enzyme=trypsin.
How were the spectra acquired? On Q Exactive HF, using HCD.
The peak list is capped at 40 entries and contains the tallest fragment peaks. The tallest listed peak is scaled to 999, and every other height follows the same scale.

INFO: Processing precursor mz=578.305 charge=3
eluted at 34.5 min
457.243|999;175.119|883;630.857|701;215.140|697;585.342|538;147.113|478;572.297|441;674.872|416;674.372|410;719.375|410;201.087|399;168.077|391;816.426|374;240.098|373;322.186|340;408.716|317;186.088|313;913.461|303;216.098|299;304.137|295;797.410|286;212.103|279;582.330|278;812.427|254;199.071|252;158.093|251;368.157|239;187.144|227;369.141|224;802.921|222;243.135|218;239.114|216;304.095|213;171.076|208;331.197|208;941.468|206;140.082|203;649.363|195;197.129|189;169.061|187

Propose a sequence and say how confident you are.
QGAESPPLRPDLAPER 99%

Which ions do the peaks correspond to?
158.093  a_2+
168.077  b_2-H2O+
169.061  b_2-NH3+
175.119  y_1+
186.088  b_2+
201.087  int. AE
239.114  b_3-H2O+
240.098  b_3-NH3+
368.157  b_4-H2O+
369.141  b_4-NH3+
572.297  parent-H2O+++
582.330  y_10++
585.342  y_5+
630.857  y_11++
674.372  y_12++
674.872  y_12++ isotope
797.410  y_7+
802.921  y_15++

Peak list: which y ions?
y1, y5, y7, y10, y11, y12 and y15.

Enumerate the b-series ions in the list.
b2.

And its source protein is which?
TAP binding protein (TAPBP, A0AAA9SIH1), residues 49 to 64.

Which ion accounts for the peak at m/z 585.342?
The peak at m/z 585.342 is assigned to y_5+, which represents the last 5 residues (LAPER), charge 1+.